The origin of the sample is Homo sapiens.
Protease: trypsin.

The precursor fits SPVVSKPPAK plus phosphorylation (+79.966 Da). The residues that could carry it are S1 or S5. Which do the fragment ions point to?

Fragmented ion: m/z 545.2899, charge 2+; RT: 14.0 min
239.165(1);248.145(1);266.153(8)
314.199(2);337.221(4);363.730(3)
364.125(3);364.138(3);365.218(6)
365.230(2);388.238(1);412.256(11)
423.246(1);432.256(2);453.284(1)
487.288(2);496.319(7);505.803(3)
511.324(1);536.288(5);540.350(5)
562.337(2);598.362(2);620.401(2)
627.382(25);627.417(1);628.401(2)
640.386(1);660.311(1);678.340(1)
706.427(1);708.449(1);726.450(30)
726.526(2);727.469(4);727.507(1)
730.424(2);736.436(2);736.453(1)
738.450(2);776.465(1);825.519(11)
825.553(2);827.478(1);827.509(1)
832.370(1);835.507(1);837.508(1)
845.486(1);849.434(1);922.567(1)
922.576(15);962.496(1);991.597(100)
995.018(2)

S(+79.97)PVVSKPPAK, with S1 as the site. The signal assigned to y6 at 627.382, y7 at 726.450 and y9 at 922.576 is compatible with S1 and not with S5.

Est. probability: 99%
Peak labels: 726.450 [y7], 627.382 [y6], 922.576 [y9], 412.256 [y4], 825.519 [y8], 266.153 [b3-H3PO4], 365.218 [b4-H3PO4], 540.350 [y5], 536.288 [precursor-H2O 2+], 364.125 [b3], 363.730 [y7 2+], 845.486 [b9-H3PO4], 511.324 [int PVVSK], 423.246 [b9-H3PO4 2+], 660.311 [b6-H2O]